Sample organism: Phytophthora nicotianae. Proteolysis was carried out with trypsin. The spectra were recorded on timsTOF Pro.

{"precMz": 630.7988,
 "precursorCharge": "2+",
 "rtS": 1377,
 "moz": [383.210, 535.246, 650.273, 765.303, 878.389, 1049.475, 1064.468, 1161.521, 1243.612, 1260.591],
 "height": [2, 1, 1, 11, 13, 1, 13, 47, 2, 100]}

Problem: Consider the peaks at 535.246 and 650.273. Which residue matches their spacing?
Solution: A residue mass of 115.027, that of aspartate (D), matches the observed gap of 115.027.

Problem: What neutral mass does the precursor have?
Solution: Taking the proton mass 1.00728 off the m/z and then multiplying by 2 gives 1259.583 Da.

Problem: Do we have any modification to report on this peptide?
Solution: None.

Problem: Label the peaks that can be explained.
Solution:
535.246,y5+
650.273,y6+ +D
765.303,y7+ +D
878.389,y8+ +I
1064.468,y9+ +W
1161.521,y10+ +P
383.210,b3+ +VPW
1260.591,precursor+

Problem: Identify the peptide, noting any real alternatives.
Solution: VPWIDDEGSSR (almost certain, 99%)

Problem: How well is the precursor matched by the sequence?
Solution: Since the calculated m/z is 630.7964, the error works out to +3.8 ppm.

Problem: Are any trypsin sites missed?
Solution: There are none.